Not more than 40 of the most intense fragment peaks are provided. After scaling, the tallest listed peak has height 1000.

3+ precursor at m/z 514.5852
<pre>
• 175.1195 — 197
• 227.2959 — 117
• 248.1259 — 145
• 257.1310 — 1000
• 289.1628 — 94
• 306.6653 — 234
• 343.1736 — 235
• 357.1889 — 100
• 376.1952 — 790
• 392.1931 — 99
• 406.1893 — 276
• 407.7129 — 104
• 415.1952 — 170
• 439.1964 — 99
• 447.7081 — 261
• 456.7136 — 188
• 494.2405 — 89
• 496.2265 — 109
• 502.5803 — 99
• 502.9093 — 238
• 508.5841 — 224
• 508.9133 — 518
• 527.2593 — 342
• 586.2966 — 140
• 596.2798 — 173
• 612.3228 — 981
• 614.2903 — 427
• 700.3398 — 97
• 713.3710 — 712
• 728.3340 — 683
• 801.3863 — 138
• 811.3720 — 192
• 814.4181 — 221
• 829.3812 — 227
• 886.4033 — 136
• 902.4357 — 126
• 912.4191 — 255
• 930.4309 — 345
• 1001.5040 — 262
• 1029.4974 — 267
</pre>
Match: REGPSSNTTVHSNR
Probability correct: 0.99
PTMs: none; Elemental formula: C60H100N24O24; Precursor mass error: -0.3 ppm; Cleavages seen: 10 of 13
Assigned peaks: y1 at 175.12 | y4-18(2+) at 248.13 | y4(2+) at 257.13 | y2 at 289.16 | y5(2+) at 306.67 | b3 at 343.17 | y6(2+) at 357.19 | y3 at 376.20 | b8-18(2+) at 406.19 | y7(2+) at 407.71 | b8(2+) at 415.20 | b9-18(2+) at 456.71 | y4-17 at 496.23 | prec-18(3+) at 508.58 | prec-17(3+) at 508.91 | b5 at 527.26 | a6 at 586.30 | b6-18 at 596.28 | y5 at 612.32 | b6 at 614.29 | a7 at 700.34 | y6 at 713.37 | b7 at 728.33 | a8 at 801.39 | b8-18 at 811.37 | y7 at 814.42 | b8 at 829.38 | a9 at 902.44 | b9-18 at 912.42 | b9 at 930.43 | a10 at 1001.50 | b10 at 1029.50

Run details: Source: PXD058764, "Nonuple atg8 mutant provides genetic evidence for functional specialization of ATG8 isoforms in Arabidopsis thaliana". Sample source (organism): Arabidopsis thaliana. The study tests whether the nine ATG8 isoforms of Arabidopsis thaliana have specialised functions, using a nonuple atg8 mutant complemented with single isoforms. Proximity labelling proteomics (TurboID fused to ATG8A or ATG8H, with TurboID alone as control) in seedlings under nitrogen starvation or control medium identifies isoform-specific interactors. Conditions of this sample: strain: Col-0; material: seedlings, 7-day-old; extract: streptavidin pull-down of biotinylated proteins, on-bead trypsin digest. Protease for the digest: trypsin. Recorded with HCD fragmentation (instrument: Orbitrap Exploris 480).